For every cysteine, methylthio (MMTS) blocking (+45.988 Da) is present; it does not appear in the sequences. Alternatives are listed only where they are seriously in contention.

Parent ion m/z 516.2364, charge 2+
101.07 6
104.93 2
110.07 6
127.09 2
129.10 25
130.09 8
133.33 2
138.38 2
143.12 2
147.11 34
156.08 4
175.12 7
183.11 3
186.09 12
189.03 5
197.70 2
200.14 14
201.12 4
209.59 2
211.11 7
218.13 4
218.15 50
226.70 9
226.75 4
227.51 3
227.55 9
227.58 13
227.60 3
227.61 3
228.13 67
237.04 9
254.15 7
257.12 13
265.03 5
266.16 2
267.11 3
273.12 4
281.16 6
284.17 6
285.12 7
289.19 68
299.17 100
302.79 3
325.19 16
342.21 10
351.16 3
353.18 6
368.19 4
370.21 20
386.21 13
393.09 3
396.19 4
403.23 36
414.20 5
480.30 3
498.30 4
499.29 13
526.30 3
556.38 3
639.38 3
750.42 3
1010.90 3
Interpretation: DCQLLEHK
Match probability: 0.90
Alternative assignments: nothing close
PTMs: only the fixed ones
Mass error: +0.6 ppm
Intensity explained: 16%
Bond coverage: 5 of 7
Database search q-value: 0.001
Neutral mass: 1030.458 Da
Residues the ladder does not order: D1-C2, L5-E6
Matched peaks: 147.11: y1, 284.17: y2, 526.30: y4, 639.38: y5, 265.03: b2, 393.09: b3, 129.10: y1-H2O, 130.09: y1-NH3, 396.19: y3-NH3, 750.42: y6-NH3, 237.04: a2, 101.07: Q immonium, 110.07: H immonium

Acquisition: The biological source of the sample is Homo sapiens. Experimental condition: strain: HEK293T; material: whole-cell lysate; extract: none (whole-cell digest); pool: Control-PEROXO and HA-PEROXO cells combined, high pH fractionated. Digested with trypsin. Data acquired on Q Exactive HF-X.